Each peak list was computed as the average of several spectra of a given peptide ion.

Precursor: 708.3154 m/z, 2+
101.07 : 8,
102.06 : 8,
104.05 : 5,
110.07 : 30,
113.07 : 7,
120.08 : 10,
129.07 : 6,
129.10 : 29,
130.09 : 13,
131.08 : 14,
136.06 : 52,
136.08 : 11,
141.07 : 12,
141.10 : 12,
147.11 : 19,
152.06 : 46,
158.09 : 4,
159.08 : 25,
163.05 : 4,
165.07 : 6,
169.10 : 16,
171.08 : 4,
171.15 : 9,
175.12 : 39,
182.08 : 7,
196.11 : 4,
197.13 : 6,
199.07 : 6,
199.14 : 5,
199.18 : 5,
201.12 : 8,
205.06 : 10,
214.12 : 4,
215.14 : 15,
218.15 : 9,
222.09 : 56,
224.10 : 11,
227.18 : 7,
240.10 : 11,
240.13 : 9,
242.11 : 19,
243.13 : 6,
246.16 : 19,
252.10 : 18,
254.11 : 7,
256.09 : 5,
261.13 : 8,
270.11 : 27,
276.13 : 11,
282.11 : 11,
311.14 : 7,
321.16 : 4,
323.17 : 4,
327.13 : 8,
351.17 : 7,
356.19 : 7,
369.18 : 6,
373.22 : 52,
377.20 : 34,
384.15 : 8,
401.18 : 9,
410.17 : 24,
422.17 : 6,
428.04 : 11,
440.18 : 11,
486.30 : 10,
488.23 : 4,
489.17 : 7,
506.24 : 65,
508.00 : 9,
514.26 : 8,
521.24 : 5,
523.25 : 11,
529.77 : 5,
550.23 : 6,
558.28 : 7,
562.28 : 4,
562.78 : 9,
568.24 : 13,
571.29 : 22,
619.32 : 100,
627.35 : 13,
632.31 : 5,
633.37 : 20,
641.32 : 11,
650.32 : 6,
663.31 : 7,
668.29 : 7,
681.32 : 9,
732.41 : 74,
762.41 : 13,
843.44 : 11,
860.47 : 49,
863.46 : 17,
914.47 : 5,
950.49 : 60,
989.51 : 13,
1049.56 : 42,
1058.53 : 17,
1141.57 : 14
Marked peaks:
- 101.07: Imm-Q
- 102.06: Imm-E
- 104.05: Imm-M
- 131.08: a2
- 141.07: b2-H2O
- 158.09: y1-NH3
- 159.08: b2
- 175.12: y1
- 242.11: b3-H2O
- 246.16: y2
- 377.20: y3
- 488.23: y4-H2O
- 506.24: y4
- 529.77: y9-H3PO4^2
- 619.32: y5
- 732.41: y6
- 843.44: y7-NH3
- 860.47: y7
- 989.51: y8
- 1058.53: y9-H3PO4
Candidates, best first:
  GTTS(ph)EQIIEMAR (probable, 90%)
  GTT(ph)SEQIIEMAR (unlikely, 5%)
The fragments leave the site open.
Share of listed intensity explained: 34%; Protein match: Amidophosphoribosyltransferase (purF, P0AG16); Location: 373-384; Organism: Escherichia coli; Order taken from the database: G1-T2, T3-S4

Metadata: Taxonomy: Escherichia coli. Fragmentation was carried out by HCD.